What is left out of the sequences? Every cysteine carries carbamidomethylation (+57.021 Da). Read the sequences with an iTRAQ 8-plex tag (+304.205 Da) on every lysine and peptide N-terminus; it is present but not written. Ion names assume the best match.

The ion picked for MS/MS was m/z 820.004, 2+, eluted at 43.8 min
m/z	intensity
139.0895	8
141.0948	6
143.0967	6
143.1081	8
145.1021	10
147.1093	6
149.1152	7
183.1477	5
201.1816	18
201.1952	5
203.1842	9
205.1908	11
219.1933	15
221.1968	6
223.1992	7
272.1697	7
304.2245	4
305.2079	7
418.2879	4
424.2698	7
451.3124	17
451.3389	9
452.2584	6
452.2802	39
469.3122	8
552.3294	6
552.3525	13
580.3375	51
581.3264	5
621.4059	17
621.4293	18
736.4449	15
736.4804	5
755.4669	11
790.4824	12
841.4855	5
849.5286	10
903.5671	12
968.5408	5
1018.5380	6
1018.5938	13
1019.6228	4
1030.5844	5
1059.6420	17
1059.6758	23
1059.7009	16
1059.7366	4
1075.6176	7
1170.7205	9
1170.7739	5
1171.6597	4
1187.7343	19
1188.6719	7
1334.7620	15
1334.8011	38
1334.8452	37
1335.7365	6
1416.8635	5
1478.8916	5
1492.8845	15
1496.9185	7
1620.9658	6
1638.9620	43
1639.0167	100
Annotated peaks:
| m/z | ion |
|---|---|
| 451.3124 | y1 |
| 621.4293 | y3 |
| 736.4449 | y4 |
| 849.5286 | y5 |
| 1059.6758 | y7 |
| 1187.7343 | y8 |
| 452.2802 | b1 |
| 580.3375 | b2 |
| 790.4824 | b4 |
| 903.5671 | b5 |
| 1018.5938 | b6 |
| 1075.6176 | b7 |
| 1188.6719 | b8 |
| 1170.7205 | y8-NH3 |
| 1171.6597 | b8-NH3 |
| 552.3525 | a2 |
| 1639.0167 | prec |
ID: FQPLLDGLK, confident
Mods: only the fixed ones
Theoretical neutral mass: 1637.9966 Da
Share of listed intensity explained: 44%
Cleavages seen: 7 of 8
Residues the ladder does not order: P3-L4

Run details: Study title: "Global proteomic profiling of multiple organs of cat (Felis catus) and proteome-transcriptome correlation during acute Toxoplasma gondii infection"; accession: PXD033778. Derived from Felis catus. Conditions of this sample: time: 7 days post-infection. Protease: trypsin. The mass spectrometer was TripleTOF 5600.